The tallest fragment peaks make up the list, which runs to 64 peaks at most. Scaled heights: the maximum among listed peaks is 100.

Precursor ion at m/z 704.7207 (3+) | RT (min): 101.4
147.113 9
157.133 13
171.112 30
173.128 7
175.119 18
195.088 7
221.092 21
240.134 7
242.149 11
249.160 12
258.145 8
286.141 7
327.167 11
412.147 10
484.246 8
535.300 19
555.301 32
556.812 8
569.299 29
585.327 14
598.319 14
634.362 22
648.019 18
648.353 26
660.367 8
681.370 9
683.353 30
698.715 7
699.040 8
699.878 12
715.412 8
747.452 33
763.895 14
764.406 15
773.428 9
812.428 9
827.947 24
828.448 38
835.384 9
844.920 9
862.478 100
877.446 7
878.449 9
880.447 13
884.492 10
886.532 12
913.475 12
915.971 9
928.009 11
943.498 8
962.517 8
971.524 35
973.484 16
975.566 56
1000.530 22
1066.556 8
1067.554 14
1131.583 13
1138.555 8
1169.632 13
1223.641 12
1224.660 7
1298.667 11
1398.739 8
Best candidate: AVSSLKEVEGHIDIVNVFR [99%]
Modified residues: none
Molecular formula: C94H154N26O29
Monoisotopic mass: 2111.1375 Da
Explained intensity: 64%
Bond coverage: 14 of 18
Precursor neutral mass: 2111.140 Da
Assignments: y1 at 175.119 | y4 at 535.300 | y5 at 634.362 | y6 at 747.452 | y7 at 862.478 | y8 at 975.566 | y9++ at 556.812 | y10 at 1169.632 | y10++ at 585.327 | y11 at 1298.667 | y13++ at 763.895 | y14++ at 827.947 | y15++ at 884.492 | y16++ at 928.009 | y17++ at 971.524 | y17+++ at 648.019 | b2 at 171.112 | b3 at 258.145 | b9 at 943.498 | b10 at 1000.530 | b11++ at 569.299 | b13++ at 683.353 | y17-H2O++ at 962.517 | b3-H2O at 240.134 | b4-H2O at 327.167 | p-H2O+++ at 698.715 | p-NH3+++ at 699.040 | int. GH at 195.088 | int. VEG at 286.141 | y17+++ isotope at 648.353 | y14++ isotope at 828.448

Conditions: Species of origin: Bacillus atrophaeus ATCC 9372. Recorded for this sample: strain: ATCC 9372; material: spores; extract: SDS-PAGE single band, trypsin digest. Protease used: trypsin. Instrument: Q Exactive HF.